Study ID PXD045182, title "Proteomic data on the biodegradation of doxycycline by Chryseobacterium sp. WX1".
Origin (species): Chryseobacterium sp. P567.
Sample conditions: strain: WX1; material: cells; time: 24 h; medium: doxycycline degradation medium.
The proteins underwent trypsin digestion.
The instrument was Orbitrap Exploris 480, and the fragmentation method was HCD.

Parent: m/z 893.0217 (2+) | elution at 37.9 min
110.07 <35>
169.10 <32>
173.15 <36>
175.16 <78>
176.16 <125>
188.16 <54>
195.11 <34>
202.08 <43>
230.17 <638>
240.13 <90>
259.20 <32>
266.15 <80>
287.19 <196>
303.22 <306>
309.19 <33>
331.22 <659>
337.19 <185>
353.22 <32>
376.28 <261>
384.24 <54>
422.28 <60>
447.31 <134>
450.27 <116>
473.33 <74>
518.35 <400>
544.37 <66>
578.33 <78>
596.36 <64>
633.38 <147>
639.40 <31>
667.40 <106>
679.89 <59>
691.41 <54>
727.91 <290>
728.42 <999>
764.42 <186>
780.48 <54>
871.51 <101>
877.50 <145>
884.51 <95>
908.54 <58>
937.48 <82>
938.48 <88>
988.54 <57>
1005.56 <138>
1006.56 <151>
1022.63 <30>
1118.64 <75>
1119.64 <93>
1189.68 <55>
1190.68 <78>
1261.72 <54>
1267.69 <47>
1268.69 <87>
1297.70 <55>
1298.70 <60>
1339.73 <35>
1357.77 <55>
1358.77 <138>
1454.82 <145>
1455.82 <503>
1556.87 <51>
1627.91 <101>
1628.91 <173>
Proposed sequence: (tmt)-TPPAAIQLMDAAK(tmt)
Assignment confidence: almost certain, 99%
PTMs: a TMT 6/10/11-plex tag on the N-terminus and a TMT 6/10/11-plex tag on K13
Calculated mass: 1784.0272 Da
Share of listed intensity explained: 58%
Cleavages seen: 11 of 12
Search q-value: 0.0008
Precursor neutral mass: 1784.029 Da
Explained peaks:
110.07 <35> n/a
169.10 <32> internal PA
173.15 <36> n/a
175.16 <78> n/a
176.16 <125> n/a
188.16 <54> n/a
195.11 <34> internal PP
202.08 <43> n/a
230.17 <638> whole tag
240.13 <90> internal PAA
259.20 <32> n/a
266.15 <80> internal PPA
287.19 <196> n/a
303.22 <306> a1
309.19 <33> n/a
331.22 <659> b1
337.19 <185> internal PPAA
353.22 <32> internal PAAI
376.28 <261> y1
384.24 <54> n/a
422.28 <60> n/a
447.31 <134> y2
450.27 <116> internal PPAAI
473.33 <74> n/a
518.35 <400> y3
544.37 <66> n/a
578.33 <78> internal PPAAIQ
596.36 <64> b4
633.38 <147> y4
639.40 <31> a5
667.40 <106> b5
679.89 <59> n/a
691.41 <54> n/a
727.91 <290> y12++
728.42 <999> n/a
764.42 <186> y5
780.48 <54> b6
871.51 <101> n/a
877.50 <145> y6
884.51 <95> n/a
908.54 <58> b7
937.48 <82> n/a
938.48 <88> n/a
988.54 <57> y7-NH3
1005.56 <138> y7
1006.56 <151> y7 M+1
1022.63 <30> n/a
1118.64 <75> y8
1119.64 <93> y8 M+1
1189.68 <55> y9
1190.68 <78> y9 M+1
1261.72 <54> n/a
1267.69 <47> b10
1268.69 <87> n/a
1297.70 <55> n/a
1298.70 <60> n/a
1339.73 <35> n/a
1357.77 <55> y11
1358.77 <138> n/a
1454.82 <145> y12
1455.82 <503> n/a
1556.87 <51> n/a
1627.91 <101> n/a
1628.91 <173> n/a